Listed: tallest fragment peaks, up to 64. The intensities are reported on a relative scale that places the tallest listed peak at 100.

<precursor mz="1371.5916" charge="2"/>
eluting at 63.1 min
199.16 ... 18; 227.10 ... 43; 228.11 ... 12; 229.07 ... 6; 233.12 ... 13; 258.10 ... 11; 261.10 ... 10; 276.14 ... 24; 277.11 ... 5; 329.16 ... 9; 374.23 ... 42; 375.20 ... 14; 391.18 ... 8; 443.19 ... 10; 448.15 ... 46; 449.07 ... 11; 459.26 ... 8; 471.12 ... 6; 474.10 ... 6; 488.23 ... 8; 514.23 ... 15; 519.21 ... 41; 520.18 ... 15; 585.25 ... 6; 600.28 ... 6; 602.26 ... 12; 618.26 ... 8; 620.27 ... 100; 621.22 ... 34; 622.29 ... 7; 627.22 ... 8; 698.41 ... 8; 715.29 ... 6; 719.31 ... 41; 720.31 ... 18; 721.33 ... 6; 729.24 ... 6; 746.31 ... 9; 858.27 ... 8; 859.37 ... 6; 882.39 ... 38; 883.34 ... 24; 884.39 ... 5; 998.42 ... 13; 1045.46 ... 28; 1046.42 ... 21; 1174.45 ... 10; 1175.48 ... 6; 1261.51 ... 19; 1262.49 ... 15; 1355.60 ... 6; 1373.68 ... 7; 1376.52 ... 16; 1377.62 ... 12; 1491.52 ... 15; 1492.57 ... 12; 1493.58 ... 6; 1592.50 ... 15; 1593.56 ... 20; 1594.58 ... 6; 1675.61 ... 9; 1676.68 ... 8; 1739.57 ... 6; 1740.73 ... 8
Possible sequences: {"ILFINNC[Carbamidomethyl]QM[Oxidation]TDDSEYYVTAGDEK": "fairly confident"}
Elemental formula: C117H176N28O44S2; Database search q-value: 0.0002; From protein: Myosin-binding protein C, slow-type (MYBPC1, Q00872); Precursor neutral mass: 2741.169 Da; Residues the ladder does not order: I4-N6, C7-Q8, E22-K23
Fragment ions:
* 276.14 = y2+
* 391.18 = y3+
* 448.15 = y4+
* 519.21 = y5+
* 620.27 = y6+
* 719.31 = y7+
* 882.39 = y8+
* 1045.46 = y9+
* 1174.45 = y10+
* 1261.51 = y11+
* 1376.52 = y12+
* 1491.52 = y13+
* 746.31 = y13++
* 1592.50 = y14+
* 1739.57 = y15+
* 227.10 = b2+
* 374.23 = b3+
* 715.29 = b6+
* 258.10 = y2-H2O+
* 602.26 = y6-H2O+
* 698.41 = b6-NH3+
* 858.27 = b7-NH3+
* 199.16 = a2+
* 459.26 = a4+
* 375.20 = b3+ M+1
* 449.07 = y4+ M+1
* 520.18 = y5+ M+1
* 621.22 = y6+ M+1
* 720.31 = y7+ M+1
* 883.34 = y8+ M+1
* 1046.42 = y9+ M+1
* 1175.48 = y10+ M+1
* 1262.49 = y11+ M+1
* 1377.62 = y12+ M+1
* 1492.57 = y13+ M+1
* 1740.73 = y15+ M+1

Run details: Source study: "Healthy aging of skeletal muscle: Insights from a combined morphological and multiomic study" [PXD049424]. The sample was obtained from Homo sapiens. Experimental condition: material: skeletal muscle biopsy; clinical group: healthy (no neuromuscular disorder); extract: whole tissue protein lysate, tryptic digest. Proteins were digested with trypsin. Instrument: Orbitrap Fusion Lumos, HCD. Low-resolution MS/MS; allow 0.5 m/z on fragment masses.